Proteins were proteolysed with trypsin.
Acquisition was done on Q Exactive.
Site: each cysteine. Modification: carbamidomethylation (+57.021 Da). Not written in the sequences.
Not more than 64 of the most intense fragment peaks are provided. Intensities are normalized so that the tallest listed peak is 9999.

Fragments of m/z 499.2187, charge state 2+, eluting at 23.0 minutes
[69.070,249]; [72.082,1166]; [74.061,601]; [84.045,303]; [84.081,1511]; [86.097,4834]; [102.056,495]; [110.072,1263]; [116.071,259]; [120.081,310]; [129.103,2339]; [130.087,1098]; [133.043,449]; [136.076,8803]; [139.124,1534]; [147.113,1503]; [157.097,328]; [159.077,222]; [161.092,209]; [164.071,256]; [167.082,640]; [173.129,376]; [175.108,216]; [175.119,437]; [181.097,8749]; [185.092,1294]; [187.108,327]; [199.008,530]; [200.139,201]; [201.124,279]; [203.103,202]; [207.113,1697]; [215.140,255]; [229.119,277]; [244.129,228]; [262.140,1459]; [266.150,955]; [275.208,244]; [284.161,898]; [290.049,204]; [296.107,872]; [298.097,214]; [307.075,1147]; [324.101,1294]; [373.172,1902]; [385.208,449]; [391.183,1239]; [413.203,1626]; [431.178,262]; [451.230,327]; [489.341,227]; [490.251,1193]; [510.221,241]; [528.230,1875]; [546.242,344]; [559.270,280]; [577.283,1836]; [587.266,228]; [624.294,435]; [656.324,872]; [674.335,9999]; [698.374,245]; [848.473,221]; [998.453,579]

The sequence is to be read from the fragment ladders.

Neutral precursor mass: 996.423 Da, from m/z 499.2187 at charge 2+.

Take water plus a proton (19.018) as the start and read the y series from the C-terminus:
y1 147.113: +128.095 = K
y2 262.140: +115.027 = D
y3 391.183: +129.043 = E
y4 490.251: +99.068 = V
y5 577.283: +87.032 = S
y6 674.335: +97.052 = P
Gap from the last y ion to MH+: 323.10 = a gap (could be C(+57.02) + Y, in either order)

These steps get as far as [323.10 Da]PSVEDK, leaving the gaps open.

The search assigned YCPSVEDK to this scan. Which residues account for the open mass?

The gap of 323.10 is YC[Carbamidomethyl], calculated 323.094.
Peptide mass: 996.422 Da (calculated).

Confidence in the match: confident, 99%
Interpreted peaks: y6 674.34; imm Y 136.08; y1-18 129.10; y3-18 373.17; PSVED internal 528.23; y5 577.28; PSVE internal 413.20; imm K-17 84.08; y1 147.11; y2 262.14; PS internal 185.09; b2 324.10; y3 391.18; y4 490.25; imm V 72.08; y1-17 130.09; PSV-18 internal 266.15; PSV internal 284.16; a2 296.11; y6-18 656.32; PS-18 internal 167.08; imm E 102.06; imm C(cam) 133.04; PS-28 internal 157.10; SV internal 187.11; imm E-18 84.05; y5-18 559.27; VE-28 internal 201.12; VE internal 229.12; SVED internal 431.18; y2-18 244.13